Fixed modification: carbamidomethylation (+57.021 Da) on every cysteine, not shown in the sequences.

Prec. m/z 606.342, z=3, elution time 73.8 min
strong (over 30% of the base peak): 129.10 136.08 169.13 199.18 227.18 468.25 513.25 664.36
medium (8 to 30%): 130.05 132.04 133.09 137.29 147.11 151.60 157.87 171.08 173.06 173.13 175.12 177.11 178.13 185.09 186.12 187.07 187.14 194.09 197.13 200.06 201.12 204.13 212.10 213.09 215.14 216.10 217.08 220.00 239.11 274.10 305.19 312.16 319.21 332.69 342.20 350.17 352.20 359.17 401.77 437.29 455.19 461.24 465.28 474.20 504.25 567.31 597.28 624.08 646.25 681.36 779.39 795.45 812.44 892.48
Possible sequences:
  LLASQEGLLLDPVYTGK [99%]
Chemical formula: C83H137N19O26 | Calculated monoisotopic mass: 1815.9982 Da | Intensity explained: 47% | Cleavages seen: 10 of 16 | Observed mass: 1816.004 Da | Stretches of unproven order: A3-L8
Peak assignments:
- 129.10: y1-H2O
- 136.08: imm Y
- 147.11: y1
- 186.12: y2-H2O
- 199.18: a2
- 204.13: y2
- 227.18: b2
- 305.19: y3
- 312.16: internal-DPV
- 332.69: y6^2
- 342.20: internal-LLD
- 461.24: internal-PVYT
- 468.25: y4
- 567.31: y5
- 664.36: y6
- 681.36: b7-H2O
- 779.39: y7
- 812.44: b8
- 892.48: y8

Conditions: The proteins had been digested by trypsin. Recorded with HCD fragmentation (instrument: Q Exactive).